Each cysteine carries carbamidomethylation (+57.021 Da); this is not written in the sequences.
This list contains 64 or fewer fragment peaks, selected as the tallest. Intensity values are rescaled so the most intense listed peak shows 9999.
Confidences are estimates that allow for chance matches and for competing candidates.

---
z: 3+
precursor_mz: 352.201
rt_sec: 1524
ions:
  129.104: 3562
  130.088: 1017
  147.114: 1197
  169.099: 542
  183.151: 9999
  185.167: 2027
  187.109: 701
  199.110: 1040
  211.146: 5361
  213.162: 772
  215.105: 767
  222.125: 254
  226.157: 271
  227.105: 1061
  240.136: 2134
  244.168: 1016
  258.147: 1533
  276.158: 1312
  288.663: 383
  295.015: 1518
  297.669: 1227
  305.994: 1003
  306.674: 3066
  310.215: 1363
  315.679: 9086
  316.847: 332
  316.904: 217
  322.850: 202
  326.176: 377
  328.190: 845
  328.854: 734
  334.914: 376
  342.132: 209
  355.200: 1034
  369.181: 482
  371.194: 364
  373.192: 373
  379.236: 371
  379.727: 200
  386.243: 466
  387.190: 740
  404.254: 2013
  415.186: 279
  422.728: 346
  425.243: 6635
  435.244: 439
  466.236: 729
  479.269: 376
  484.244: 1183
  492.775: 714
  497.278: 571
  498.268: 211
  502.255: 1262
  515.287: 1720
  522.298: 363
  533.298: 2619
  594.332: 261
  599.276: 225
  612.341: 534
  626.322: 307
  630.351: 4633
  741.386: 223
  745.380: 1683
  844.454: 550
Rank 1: PIVDPEKEK
Chance of being right: 99%
Lower-ranked matches: none close
Modifications: none
Monoisotopic mass: 1053.5706 Da
Explained intensity: 81%
Bonds covered: 8 of 8
Protein: SWI/SNF complex subunit SMARCC2 (SMARCC2, Q8TAQ2)
Taxon: Homo sapiens
Observed mass: 1053.581 Da
What each peak is:
ion	m/z
y1-H2O+	129.104
y1-NH3+	130.088
y1+	147.114
a2+	183.151
internal-IV-CO	185.167
internal-VD-CO	187.109
internal-PE-CO	199.110
b2+	211.146
internal-IV	213.162
internal-VD	215.105
internal-PE	227.105
y2-H2O+	258.147
y2+	276.158
y5-H2O++	306.674
b3+	310.215
y5++	315.679
internal-IVD	328.190
internal-DPE	342.132
internal-PEK	355.200
internal-EKE-H2O	369.181
y6++	373.192
y3-H2O+	386.243
internal-EKE	387.190
y3+	404.254
y7++	422.728
b4+	425.243
y8++	479.269
internal-PEKE	484.244
y4-H2O+	515.287
b5+	522.298
y4+	533.298
y5-H2O+	612.341
y5+	630.351
y6+	745.380
y7+	844.454

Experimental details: Sample organism: Homo sapiens. Fragmentation = HCD.